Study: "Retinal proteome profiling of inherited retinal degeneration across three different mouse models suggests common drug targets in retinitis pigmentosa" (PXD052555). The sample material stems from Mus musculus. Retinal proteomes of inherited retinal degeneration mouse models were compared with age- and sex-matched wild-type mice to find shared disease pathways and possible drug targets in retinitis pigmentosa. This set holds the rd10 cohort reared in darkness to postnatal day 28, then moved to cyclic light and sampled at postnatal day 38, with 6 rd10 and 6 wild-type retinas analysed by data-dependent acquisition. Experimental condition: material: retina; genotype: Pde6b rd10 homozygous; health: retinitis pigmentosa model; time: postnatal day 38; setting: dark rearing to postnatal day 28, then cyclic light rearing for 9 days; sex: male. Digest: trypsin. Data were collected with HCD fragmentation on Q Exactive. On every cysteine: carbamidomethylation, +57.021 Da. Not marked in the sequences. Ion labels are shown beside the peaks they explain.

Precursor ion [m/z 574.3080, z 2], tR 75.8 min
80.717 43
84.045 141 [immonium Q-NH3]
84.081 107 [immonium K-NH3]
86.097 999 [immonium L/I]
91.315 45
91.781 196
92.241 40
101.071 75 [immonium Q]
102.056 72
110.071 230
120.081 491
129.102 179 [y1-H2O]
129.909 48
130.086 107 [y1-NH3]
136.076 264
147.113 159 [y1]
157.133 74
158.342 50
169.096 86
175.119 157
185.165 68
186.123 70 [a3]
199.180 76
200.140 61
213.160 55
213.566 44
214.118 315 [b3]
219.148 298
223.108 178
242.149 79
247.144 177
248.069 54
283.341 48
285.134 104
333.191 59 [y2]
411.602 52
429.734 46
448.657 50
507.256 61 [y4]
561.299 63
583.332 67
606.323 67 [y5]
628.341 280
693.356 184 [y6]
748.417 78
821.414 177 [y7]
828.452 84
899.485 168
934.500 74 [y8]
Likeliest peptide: GGVIQSVSSWK (prob. 99%)
Modifications: none
Elemental formula: C51H82N14O16
Share of listed intensity explained: 41%
Bond coverage: 7 of 10
Observed mass: 1146.601 Da
Order not fixed by the main ion series: G1-V3